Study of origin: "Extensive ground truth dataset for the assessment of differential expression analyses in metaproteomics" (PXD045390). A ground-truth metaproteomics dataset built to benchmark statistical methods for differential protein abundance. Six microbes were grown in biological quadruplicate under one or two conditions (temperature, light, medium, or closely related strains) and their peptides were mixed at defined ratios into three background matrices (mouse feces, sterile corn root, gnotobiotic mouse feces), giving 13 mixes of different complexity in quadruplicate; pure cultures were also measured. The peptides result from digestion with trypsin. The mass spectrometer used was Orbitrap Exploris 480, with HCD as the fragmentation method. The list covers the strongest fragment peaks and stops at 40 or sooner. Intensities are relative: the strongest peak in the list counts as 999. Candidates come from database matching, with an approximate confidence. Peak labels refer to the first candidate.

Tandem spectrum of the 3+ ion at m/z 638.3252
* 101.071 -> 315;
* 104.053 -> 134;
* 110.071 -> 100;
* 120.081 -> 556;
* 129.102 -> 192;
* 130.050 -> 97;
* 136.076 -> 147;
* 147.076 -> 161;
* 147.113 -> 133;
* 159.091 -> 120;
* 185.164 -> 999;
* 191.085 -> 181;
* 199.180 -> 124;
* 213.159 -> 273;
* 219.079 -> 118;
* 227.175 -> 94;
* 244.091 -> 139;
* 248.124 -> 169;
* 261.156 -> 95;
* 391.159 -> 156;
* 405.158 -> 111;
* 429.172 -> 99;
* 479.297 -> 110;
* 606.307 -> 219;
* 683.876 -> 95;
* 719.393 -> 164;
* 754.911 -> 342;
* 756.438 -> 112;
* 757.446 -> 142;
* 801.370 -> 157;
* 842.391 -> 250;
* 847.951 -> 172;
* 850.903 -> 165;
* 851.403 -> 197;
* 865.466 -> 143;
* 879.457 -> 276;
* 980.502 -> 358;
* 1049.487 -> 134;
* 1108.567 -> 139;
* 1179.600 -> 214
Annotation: 147.113 y1 +K, 479.297 y4 +FGK, 879.457 y8, 980.502 y9 +T, 1108.567 y10 +Q, 1179.600 y11 +A, 850.903 y15(2+), 213.159 b2 +VI, 129.102 y1-H2O, 842.391 y15-NH3(2+), 185.164 a2, 244.091 internal-QD, 391.159 internal-QDF, 101.071 Q immonium, 104.053 M immonium, 120.081 F immonium, 851.403 y15(2+) 13C
Call: VIQDFMAQTGDVEFGKK [good]
Formula: C85H133N21O27S
Bond coverage: 7 of 16